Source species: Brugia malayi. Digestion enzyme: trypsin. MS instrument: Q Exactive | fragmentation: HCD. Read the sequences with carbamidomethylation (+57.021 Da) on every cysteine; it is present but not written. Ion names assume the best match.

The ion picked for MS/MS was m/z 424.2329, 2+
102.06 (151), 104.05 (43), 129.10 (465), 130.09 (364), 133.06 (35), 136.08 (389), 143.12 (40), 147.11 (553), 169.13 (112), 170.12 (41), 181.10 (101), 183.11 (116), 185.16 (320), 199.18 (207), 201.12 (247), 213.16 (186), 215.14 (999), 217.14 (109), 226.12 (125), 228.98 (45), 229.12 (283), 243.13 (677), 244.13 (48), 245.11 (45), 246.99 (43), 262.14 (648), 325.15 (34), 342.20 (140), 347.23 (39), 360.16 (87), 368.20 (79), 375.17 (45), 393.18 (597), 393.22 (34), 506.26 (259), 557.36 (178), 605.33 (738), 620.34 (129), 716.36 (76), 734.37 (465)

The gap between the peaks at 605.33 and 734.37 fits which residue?
Taking the difference yields 129.04, in agreement with glutamate (E), residue mass 129.04.

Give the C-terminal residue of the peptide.
The residue is lysine (K).

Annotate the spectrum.
147.11 = y1, 262.14 = y2, 393.18 = y3, 506.26 = y4, 605.33 = y5, 734.37 = y6, 243.13 = b2, 342.20 = b3, 129.10 = y1-H2O, 130.09 = y1-NH3, 244.13 = y2-H2O, 245.11 = y2-NH3, 375.17 = y3-H2O, 716.36 = y6-H2O, 215.14 = a2, 185.16 = int. VI-CO, 201.12 = int. EV-CO, 213.16 = int. VI, 229.12 = int. EV, 360.16 = int. IMD, 102.06 = Imm-E, 104.05 = Imm-M

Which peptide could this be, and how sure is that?
1. IEVIMDK 99%